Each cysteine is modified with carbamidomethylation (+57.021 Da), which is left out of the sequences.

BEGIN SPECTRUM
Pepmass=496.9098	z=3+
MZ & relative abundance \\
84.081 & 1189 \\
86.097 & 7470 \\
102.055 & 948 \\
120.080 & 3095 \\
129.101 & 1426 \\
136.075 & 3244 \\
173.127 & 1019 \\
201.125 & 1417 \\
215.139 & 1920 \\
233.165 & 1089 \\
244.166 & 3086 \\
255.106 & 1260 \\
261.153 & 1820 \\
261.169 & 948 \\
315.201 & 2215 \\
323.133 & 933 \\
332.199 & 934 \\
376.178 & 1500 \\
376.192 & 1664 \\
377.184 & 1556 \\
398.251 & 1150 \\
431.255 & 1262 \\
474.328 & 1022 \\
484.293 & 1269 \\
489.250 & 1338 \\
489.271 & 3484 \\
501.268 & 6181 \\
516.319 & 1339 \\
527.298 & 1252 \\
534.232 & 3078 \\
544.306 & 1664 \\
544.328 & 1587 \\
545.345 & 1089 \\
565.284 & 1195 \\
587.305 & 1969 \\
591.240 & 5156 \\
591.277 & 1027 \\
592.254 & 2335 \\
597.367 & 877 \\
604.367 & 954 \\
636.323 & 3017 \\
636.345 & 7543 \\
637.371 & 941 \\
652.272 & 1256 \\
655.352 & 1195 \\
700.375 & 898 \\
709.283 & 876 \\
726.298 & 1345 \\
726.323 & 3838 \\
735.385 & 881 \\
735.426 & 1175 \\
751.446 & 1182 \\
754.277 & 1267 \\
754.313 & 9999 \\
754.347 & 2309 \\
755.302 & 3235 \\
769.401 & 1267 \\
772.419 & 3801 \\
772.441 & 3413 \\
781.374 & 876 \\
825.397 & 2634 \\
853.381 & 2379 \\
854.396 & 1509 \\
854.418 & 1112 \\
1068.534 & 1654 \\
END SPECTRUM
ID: DRFDGYVFLDNK [0.99]
Modifications: none
Formula: C68H97N17O21
Calculated mass: 1487.7045 Da
Precursor mass error: +2.1 ppm
Bonds covered: 6 of 11
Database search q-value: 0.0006
Order not shown by the fragments: D1-D4, G5-Y6, N11-K12
Fragment annotation: 261.153 y(2), 376.178 y(3), 489.271 y(4), 636.345 y(5), 534.232 b(4), 754.313 b(6), 853.381 b(7), 129.101 y(1)-H2O, 255.106 b(2)-NH3, 726.323 a(6), 84.081 Imm-K-NH3, 86.097 Imm-L/I, 120.080 Imm-F, 136.075 Imm-Y

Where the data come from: The sample material stems from Homo sapiens. The sample: material: induced pluripotent stem cells; strain: 32R1-P32. The peptides come from proteins digested with trypsin. Instrument for these spectra: TripleTOF 5600.